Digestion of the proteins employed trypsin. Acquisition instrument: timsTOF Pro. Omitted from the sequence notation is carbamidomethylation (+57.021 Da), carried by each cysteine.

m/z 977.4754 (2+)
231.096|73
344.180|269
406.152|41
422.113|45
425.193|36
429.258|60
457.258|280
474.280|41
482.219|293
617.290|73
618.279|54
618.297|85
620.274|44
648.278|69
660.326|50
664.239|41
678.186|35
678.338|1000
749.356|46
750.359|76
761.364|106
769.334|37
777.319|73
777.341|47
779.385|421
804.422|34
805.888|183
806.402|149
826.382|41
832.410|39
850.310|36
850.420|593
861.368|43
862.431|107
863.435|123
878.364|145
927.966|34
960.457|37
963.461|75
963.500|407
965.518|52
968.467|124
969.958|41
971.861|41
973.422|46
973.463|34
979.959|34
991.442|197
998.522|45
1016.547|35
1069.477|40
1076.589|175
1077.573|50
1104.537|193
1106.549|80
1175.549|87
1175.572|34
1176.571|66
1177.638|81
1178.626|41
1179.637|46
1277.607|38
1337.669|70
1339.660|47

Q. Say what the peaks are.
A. y3 = 425.19, y4 = 482.22, y6 = 678.34, y7 = 779.39, y8 = 850.42, y9 = 963.50, y10 = 1076.59, y11 = 1177.64, y12 = 1337.67, y13 2+ = 749.36, y14 2+ = 805.89, y15 2+ = 862.43, b2 = 231.10, b3 = 344.18, b4 = 457.26, b5 = 617.29, b6 = 777.32, b7 = 878.36, b8 = 991.44, b9 = 1104.54, b10 = 1175.57, y6-H2O = 660.33, y7-H2O = 761.36, y8-H2O = 832.41, b8-H2O = 973.42, prec-H2O 2+ = 968.47, internal CCT = 422.11

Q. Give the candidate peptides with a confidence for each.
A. TEIICCTLIATPVGYDK
Confidence: 99%